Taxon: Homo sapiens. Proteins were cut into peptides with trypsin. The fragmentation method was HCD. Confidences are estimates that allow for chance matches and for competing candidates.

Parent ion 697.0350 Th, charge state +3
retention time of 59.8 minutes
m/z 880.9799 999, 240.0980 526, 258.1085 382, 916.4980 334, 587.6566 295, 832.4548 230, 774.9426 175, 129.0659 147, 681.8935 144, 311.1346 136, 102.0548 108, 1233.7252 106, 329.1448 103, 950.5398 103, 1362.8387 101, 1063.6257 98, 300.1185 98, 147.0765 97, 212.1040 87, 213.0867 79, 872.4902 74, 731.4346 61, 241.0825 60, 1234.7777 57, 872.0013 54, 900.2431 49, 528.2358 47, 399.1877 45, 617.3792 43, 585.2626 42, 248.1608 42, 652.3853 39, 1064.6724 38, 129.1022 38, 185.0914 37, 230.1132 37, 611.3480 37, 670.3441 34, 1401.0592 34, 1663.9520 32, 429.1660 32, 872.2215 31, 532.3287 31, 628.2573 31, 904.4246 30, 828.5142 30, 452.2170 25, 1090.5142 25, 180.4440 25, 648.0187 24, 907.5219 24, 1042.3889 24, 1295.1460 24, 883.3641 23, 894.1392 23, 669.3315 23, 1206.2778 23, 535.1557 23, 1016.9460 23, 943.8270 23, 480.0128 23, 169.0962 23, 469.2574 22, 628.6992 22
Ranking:
1) EQAPDSVEGLLNALRFTTK, 99%
PTMs: none
Molecular formula: C91H149N25O31
Calculated monoisotopic mass: 2088.0851 Da
Protein: CYFIP-related Rac1 interactor A (CYRIA, Q9H0Q0)
Location: 289-307
Measured neutral mass: 2088.083 Da
Order not fixed by the main ion series: E1-Q2, G9-L10, N12-L14, R15-T17, T18-K19
Labelled peaks: 880.9799 = y16++, 240.0980 = b2-H2O, 258.1085 = b2, 916.4980 = y17++, 587.6566 = y16+++, 832.4548 = y15++, 774.9426 = y14++, 681.8935 = y12++, 311.1346 = b3-H2O, 102.0548 = a1, 1233.7252 = y11, 329.1448 = b3, 950.5398 = y8, 1063.6257 = y9, 300.1185 = int PDS, 213.0867 = int PD, 731.4346 = y13++, 241.0825 = b2-NH3, 399.1877 = int PDSV, 248.1608 = y2, 652.3853 = y5, 129.1022 = y1-H2O, 185.0914 = int PD-CO, 230.1132 = a2, 628.2573 = b6, 169.0962 = int AP